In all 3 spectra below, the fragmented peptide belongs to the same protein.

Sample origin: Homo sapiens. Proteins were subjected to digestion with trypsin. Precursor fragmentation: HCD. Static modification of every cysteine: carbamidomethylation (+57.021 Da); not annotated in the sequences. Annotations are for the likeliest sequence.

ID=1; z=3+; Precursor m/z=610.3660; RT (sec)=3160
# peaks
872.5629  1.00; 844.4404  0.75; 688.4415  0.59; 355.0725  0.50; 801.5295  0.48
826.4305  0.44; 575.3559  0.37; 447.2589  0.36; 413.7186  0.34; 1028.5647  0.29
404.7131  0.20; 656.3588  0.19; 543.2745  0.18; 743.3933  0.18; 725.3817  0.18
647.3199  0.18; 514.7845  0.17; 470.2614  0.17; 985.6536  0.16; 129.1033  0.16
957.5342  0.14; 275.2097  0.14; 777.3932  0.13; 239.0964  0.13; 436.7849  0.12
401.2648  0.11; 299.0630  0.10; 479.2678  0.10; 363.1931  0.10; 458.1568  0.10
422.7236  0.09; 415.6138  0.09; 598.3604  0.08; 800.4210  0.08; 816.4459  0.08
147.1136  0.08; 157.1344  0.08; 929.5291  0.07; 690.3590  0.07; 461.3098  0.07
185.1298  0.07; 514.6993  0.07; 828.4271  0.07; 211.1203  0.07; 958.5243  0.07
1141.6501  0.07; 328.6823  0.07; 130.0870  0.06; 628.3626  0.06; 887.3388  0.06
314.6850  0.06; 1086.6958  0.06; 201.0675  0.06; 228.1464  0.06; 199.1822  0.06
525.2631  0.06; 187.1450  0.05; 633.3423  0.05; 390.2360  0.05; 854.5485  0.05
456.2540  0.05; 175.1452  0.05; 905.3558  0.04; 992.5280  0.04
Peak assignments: 147.1136 = y1 +K, 275.2097 = y2 +K, 461.3098 = y4 +SV, 575.3559 = y5 +N, 688.4415 = y6 +L, 801.5295 = y7 +I, 401.2648 = y7^2, 872.5629 = y8 +A, 436.7849 = y8^2, 985.6536 = y9 +I, 1086.6958 = y10 +T, 228.1464 = b2 +AR, 543.2745 = b5 +PMS, 656.3588 = b6 +L, 328.6823 = b6^2, 743.3933 = b7 +S, 844.4404 = b8 +T, 422.7236 = b8^2, 957.5342 = b9 +I, 479.2678 = b9^2, 1028.5647 = b10 +A, 514.7845 = b10^2, 1141.6501 = b11 +I, 129.1033 = y1-H2O, 130.0870 = y1-NH3, 854.5485 = y8-H2O, 211.1203 = b2-NH3, 525.2631 = b5-H2O, 725.3817 = b7-H2O, 363.1931 = b7-H2O^2, 826.4305 = b8-H2O, 413.7186 = b8-H2O^2, 470.2614 = b9-H2O^2, 628.3626 = a6, 816.4459 = a8, 929.5291 = a9, 157.1344 = internal IA-CO, 185.1298 = internal IA
Best match: ARPMSLSTIAILNSVKK
How sure: secure, 99%

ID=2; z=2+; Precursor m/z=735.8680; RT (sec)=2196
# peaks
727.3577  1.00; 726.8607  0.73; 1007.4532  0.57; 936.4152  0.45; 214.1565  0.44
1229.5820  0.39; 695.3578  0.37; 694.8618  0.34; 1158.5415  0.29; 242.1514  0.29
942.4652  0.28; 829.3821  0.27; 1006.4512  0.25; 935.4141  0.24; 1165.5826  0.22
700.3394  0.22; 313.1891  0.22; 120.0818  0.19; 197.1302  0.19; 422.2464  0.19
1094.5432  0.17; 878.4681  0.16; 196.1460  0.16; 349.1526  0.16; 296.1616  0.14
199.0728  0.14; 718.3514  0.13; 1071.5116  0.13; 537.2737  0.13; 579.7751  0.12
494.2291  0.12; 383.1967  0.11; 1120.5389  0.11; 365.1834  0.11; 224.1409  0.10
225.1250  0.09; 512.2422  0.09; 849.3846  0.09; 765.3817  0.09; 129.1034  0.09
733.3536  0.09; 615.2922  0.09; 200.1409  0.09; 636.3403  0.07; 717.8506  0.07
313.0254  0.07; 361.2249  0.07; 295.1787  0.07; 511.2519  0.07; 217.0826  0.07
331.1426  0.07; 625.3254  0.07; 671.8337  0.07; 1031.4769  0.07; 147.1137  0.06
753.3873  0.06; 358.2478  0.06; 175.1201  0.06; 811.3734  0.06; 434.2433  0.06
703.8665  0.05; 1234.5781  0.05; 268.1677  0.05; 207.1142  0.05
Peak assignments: 147.1137 = y1 +K, 422.2464 = y3 +M(+15.99)K, 537.2737 = y4 +D, 700.3394 = y5 +Y, 829.3821 = y6 +E, 942.4652 = y7 +L, 1071.5116 = y8 +E, 1158.5415 = y9 +S, 579.7751 = y9^2, 1229.5820 = y10 +A, 615.2922 = y10^2, 671.8337 = y11^2 +L, 242.1514 = b2 +QL, 313.1891 = b3 +A, 129.1034 = y1-H2O, 358.2478 = y3-CH4SO, 636.3403 = y5-CH4SO, 765.3817 = y6-CH4SO, 811.3734 = y6-H2O, 878.4681 = y7-CH4SO, 1094.5432 = y9-CH4SO, 1165.5826 = y10-CH4SO, 224.1409 = b2-H2O, 225.1250 = b2-NH3, 295.1787 = b3-H2O, 296.1616 = b3-NH3, 383.1967 = b4-NH3, 511.2519 = b5-H2O, 512.2422 = b5-NH3, 625.3254 = b6-NH3, 753.3873 = b7-H2O, 1031.4769 = b9-H2O, 214.1565 = a2, 703.8665 = p-CH4SO^2, 726.8607 = p-H2O^2, 727.3577 = p-NH3^2, 199.0728 = internal SE-H2O, 217.0826 = internal SE
Best match: QLASELEYDM(+15.99)KK
How sure: secure, 99%

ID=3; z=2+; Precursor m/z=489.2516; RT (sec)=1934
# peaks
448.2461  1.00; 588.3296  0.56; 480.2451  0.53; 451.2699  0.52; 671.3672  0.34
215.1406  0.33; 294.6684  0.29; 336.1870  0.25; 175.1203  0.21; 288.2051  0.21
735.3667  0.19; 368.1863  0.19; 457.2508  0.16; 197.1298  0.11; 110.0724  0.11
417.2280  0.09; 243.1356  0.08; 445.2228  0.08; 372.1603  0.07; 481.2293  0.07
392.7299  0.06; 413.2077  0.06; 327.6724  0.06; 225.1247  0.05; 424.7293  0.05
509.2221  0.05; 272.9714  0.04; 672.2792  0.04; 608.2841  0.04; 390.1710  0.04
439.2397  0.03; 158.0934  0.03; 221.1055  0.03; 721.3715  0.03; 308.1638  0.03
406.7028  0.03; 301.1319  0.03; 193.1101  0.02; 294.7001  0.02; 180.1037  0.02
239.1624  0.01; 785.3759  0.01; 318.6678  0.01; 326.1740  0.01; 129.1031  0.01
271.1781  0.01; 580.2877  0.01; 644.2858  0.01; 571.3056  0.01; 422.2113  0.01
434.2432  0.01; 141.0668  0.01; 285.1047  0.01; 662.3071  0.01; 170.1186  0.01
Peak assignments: 175.1203 = y1 +R, 288.2051 = y2 +L, 451.2699 = y3 +Y, 588.3296 = y4 +H, 294.6684 = y4^2, 735.3667 = y5 +M(+15.99), 368.1863 = y5^2, 424.7293 = y6^2 +L, 243.1356 = b2 +EL, 390.1710 = b3 +M(+15.99), 158.0934 = y1-NH3, 271.1781 = y2-NH3, 434.2432 = y3-NH3, 571.3056 = y4-NH3, 671.3672 = y5-CH4SO, 336.1870 = y5-CH4SO^2, 392.7299 = y6-CH4SO^2, 225.1247 = b2-H2O, 326.1740 = b3-CH4SO, 372.1603 = b3-H2O, 509.2221 = b4-H2O, 672.2792 = b5-H2O, 785.3759 = b6-H2O, 215.1406 = a2, 457.2508 = p-CH4SO^2, 480.2451 = p-H2O^2, 285.1047 = internal M(+15.99)H, 301.1319 = internal HY, 110.0724 = Imm-H
Best match: ELM(+15.99)HYLR
How sure: secure, 99%

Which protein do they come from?
Condensin-2 complex subunit D3 (NCAPD3, P42695).

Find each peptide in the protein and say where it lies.
ELMHYLR (1222-1228), QLASELEYDMKK (1247-1258), ARPMSLSTIAILNSVKK (1344-1360).

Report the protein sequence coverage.
Coverage 2% (36/1498 residues).